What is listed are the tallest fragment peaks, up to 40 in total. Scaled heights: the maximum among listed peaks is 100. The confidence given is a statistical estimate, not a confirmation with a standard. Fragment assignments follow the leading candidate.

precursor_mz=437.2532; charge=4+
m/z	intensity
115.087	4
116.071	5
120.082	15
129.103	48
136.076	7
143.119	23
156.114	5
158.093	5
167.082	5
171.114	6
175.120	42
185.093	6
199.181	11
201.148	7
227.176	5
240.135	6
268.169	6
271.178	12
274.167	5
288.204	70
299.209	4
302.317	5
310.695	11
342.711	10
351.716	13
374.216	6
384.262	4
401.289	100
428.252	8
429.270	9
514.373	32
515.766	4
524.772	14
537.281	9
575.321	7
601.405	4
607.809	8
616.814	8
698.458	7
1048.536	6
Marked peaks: 401.289: y3; 288.204: y2; 175.120: y1; 514.373: y4; 143.119: a2; 120.082: F immonium; 524.772: b9^2; 271.178: y2-17; 199.181: int LL-28; 428.252: b4; 616.814: b11^2; 607.809: b11-18^2; 201.148: y3^2; 575.321: b5; 698.458: y6; 185.093: int PS; 1048.536: b9; 171.114: b2; 227.176: int LL; 167.082: int PS-18; 158.093: y1-17; 601.405: y5; 515.766: b9-18^2; 299.209: b3; 384.262: y3-17
Best hit: GLKEFTEKDPSLLLR
Posterior probability: 99%
Modifications: none; Elemental formula: C79H132N20O24; Calculated monoisotopic mass: 1744.9723 Da; Mass error: +6.5 ppm; Cleavages seen: 10 of 14; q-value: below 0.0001; Stretches of unproven order: G1-L2, T6-D9

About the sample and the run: The sample under study is from Bos taurus. Pooled oocytes lysed in 8 M urea, reduced, alkylated, trypsin digested, desalted on Oasis HLB; nanoAcquity UPLC with a T3 HSS C18 column and a 155 min gradient; Q Exactive HF, DDA Top20. Sample conditions: material: in vitro matured oocytes (pool of 200). Digestion protease: trypsin.